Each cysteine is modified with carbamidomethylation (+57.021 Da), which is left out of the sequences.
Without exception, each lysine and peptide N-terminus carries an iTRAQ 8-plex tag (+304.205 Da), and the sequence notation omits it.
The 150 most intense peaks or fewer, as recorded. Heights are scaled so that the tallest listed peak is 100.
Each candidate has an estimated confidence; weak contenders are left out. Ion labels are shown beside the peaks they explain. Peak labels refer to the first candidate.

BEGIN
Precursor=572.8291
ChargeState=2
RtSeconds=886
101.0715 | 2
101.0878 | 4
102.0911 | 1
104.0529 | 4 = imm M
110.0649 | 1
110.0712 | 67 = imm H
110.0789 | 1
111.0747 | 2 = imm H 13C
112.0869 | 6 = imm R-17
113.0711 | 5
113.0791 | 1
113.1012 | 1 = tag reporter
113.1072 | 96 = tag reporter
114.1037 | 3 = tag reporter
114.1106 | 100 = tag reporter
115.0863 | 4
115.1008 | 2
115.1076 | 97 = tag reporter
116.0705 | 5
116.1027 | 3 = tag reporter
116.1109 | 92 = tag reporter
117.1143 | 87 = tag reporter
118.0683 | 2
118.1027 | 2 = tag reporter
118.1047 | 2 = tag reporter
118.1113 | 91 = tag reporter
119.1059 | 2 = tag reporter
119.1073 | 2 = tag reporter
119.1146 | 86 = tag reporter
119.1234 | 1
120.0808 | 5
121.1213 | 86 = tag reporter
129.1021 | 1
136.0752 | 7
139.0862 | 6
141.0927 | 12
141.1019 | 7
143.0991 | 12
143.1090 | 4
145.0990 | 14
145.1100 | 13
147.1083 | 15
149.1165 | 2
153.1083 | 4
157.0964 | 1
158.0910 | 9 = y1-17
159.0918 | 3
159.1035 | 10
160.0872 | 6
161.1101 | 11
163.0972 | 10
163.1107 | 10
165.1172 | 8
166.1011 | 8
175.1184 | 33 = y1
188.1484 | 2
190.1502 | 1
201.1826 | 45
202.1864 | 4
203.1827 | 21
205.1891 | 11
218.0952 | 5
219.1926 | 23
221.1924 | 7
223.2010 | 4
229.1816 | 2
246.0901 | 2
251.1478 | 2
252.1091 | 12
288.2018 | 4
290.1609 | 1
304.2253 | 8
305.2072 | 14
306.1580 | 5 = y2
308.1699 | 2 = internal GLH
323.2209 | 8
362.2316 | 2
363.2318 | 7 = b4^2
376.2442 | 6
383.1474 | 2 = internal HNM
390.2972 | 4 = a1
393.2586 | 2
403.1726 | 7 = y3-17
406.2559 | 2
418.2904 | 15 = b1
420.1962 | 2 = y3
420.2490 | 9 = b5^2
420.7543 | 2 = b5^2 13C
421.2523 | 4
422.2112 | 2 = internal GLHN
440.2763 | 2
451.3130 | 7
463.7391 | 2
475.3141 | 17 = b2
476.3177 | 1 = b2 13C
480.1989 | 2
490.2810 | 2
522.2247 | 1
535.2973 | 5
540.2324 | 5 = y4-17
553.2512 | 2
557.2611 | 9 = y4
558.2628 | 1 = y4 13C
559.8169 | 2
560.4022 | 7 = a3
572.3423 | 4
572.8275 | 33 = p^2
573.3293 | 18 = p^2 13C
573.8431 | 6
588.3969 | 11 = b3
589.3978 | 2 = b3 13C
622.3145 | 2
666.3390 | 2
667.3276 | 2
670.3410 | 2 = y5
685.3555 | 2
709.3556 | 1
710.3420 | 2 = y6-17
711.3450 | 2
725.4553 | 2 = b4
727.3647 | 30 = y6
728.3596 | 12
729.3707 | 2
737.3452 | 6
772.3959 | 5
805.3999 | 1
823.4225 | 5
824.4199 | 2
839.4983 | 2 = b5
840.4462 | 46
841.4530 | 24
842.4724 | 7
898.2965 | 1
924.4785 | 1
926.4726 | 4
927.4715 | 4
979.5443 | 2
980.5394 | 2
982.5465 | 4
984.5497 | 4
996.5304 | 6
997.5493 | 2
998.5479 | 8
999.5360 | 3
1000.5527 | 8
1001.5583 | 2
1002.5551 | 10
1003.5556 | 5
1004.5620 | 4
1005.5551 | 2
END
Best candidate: LGLHNMR (confidence 99%)
Modified residues: only the fixed ones; Error: -4.6 ppm; Bond coverage: 6 of 6; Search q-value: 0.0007

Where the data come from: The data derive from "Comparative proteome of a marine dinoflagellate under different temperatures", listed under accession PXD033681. The sample is from Prorocentrum donghaiense. Recorded for this sample: material: cells; medium: K medium in filtered seawater (30 psu); itraq mix: 19, 22, 25 and 28 °C, two biological replicates each. enzyme=trypsin. Peptides were fragmented with HCD and the spectra were recorded on Q Exactive.